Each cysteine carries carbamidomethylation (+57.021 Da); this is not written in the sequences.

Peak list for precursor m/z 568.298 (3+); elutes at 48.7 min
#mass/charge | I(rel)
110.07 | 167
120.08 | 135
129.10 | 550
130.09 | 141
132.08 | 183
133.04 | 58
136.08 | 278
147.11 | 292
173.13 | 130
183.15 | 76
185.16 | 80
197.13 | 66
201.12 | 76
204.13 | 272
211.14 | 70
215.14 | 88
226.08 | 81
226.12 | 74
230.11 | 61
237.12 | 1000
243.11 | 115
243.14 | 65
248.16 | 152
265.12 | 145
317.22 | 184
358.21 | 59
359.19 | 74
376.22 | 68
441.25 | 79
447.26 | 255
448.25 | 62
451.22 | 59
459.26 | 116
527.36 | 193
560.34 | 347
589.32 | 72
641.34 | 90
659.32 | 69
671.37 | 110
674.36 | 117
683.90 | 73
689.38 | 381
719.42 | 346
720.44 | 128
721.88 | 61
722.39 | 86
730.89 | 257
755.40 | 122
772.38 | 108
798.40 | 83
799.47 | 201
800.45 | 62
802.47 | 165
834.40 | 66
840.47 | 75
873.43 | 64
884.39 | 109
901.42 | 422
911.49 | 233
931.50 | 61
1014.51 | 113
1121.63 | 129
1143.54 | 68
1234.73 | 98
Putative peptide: NQLREMELELAQTK (very high)
Modified residues: none
Matched intensity: 45%
Bond coverage: 11 of 13
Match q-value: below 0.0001
Measured neutral mass: 1701.872 Da
Residues the ladder does not order: N1-Q2, R4-E5
Peak identities:
y1-H2O+	129.10
y1-NH3+	130.09
y1+	147.11
b2-NH3+	226.08
b2+	243.11
y2+	248.16
y3-H2O+	358.21
y3-NH3+	359.19
y3+	376.22
y4+	447.26
b7++	451.22
y5+	560.34
b5+	641.34
y6-H2O+	671.37
y11++	674.36
y6+	689.38
y12-H2O++	721.88
y12-H2O++ iso1	722.39
y12++	730.89
b6+	772.38
y7+	802.47
a7+	873.43
b7-NH3+	884.39
b7+	901.42
y8+	931.50
b8+	1014.51
b9+	1143.54

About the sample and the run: Species listed for the study: Homo sapiens and Mus musculus. Recorded for this sample: strain: C57BL/6; material: cerebellum; genotype: Sacs knockout; extract: whole tissue lysate (8 M urea); method: Orbitrap Exploris 480. Cleaved with trypsin. Fragmentation by HCD.